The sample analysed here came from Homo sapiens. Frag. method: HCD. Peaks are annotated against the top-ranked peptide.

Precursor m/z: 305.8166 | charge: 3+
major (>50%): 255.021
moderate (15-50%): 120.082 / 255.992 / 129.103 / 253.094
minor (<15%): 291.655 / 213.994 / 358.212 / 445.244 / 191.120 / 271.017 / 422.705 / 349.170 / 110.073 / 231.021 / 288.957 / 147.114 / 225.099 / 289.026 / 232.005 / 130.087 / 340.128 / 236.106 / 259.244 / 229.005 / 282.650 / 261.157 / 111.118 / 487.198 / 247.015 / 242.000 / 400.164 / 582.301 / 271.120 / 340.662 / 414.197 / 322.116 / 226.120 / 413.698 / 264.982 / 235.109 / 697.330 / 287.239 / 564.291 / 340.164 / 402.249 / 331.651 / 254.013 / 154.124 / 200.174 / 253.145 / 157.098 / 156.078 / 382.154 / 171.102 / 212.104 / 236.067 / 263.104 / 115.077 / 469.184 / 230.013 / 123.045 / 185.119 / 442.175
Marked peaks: y1 (147.114); y2 (261.157); y3 (358.212); y4 (445.244); y5 (582.301); y5++ (291.655); y6 (697.330); y6++ (349.170); y7++ (422.705); b4++ (236.106); y1-H2O (129.103); y1-NH3 (130.087); y5-H2O (564.291); y5-H2O++ (282.650); y6-H2O++ (340.164); y7-H2O++ (413.698); a2 (191.120); internal DHS-H2O (322.116); internal DHS (340.128); internal FDH (400.164); internal FDHS (487.198); Imm-H (110.073); Imm-F (120.082); y7-H2O++ iso1 (414.197)
Best hit: AFDHSPNK, 99%
Mods: none
Monoisotopic mass: 914.4246 Da
Mass error: +3.6 ppm
Cleavages seen: 7 of 7
Organism: Homo sapiens
Measured neutral mass: 914.428 Da
Stretches of unproven order: none